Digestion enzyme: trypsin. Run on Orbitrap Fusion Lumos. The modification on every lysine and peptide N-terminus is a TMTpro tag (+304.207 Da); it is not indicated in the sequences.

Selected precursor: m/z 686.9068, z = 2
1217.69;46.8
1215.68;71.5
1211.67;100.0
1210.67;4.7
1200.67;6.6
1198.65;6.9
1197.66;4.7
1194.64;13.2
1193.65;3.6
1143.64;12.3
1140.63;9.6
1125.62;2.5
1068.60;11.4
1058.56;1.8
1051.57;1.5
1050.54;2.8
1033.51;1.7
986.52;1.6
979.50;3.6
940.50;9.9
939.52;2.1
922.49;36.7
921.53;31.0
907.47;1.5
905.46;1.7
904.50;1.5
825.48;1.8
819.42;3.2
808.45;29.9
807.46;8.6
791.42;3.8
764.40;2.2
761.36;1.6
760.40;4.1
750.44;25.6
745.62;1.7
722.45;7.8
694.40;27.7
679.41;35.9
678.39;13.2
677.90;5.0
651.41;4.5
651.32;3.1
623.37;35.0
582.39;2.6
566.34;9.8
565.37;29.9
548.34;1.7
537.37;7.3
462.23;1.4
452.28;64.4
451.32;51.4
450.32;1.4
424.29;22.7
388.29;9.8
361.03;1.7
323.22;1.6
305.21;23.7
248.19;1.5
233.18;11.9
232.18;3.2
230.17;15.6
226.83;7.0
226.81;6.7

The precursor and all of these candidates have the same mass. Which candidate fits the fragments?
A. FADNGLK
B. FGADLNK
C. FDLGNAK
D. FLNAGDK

Candidate D: FLNAGDK. b and y ions matched: 4 for A, 6 for B, 4 for C and 12 for D.

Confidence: 99%
Ions assigned: 451.32 = y1; 566.34 = y2; 623.37 = y3; 694.40 = y4; 808.45 = y5; 921.53 = y6; 452.28 = b1; 565.37 = b2; 679.41 = b3; 750.44 = b4; 807.46 = b5; 922.49 = b6; 548.34 = y2-H2O; 791.42 = y5-NH3; 905.46 = b6-NH3; 424.29 = a1; 537.37 = a2; 651.41 = a3; 722.45 = a4; 677.90 = p-H2O++; 678.39 = p-NH3++; 305.21 = whole tag